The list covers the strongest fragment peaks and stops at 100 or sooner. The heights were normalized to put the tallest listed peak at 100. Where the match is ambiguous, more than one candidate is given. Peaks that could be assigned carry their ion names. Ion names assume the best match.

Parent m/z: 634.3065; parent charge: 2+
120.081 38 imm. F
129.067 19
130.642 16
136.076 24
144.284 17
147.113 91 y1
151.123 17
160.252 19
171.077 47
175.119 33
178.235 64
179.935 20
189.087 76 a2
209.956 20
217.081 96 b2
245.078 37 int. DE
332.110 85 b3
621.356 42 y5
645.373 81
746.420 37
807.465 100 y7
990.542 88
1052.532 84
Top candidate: TDDESVEFVVK
Match probability: 0.99
Theoretical neutral mass: 1266.5980 Da; Mass error: +0.4 ppm; Share of listed intensity explained: 49%; Cleavages seen: 5 of 10; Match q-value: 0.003; From protein: Alanine--tRNA ligase (LOC113501557, A0A7E5WDQ2); Protein's organism: Trichoplusia ni

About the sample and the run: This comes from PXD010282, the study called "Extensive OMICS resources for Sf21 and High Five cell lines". Species listed for the study: Spodoptera frugiperda and Trichoplusia ni. Sample details: strain: High Five; material: cells; extract: tryptic peptides, high pH reversed-phase prefractionated; method: MaxQuant Andromeda peak list, HCD FTMS. The sample was digested using trypsin. Peaks come from MaxQuant's processed lists, in which most multiply charged fragments are given as 1+.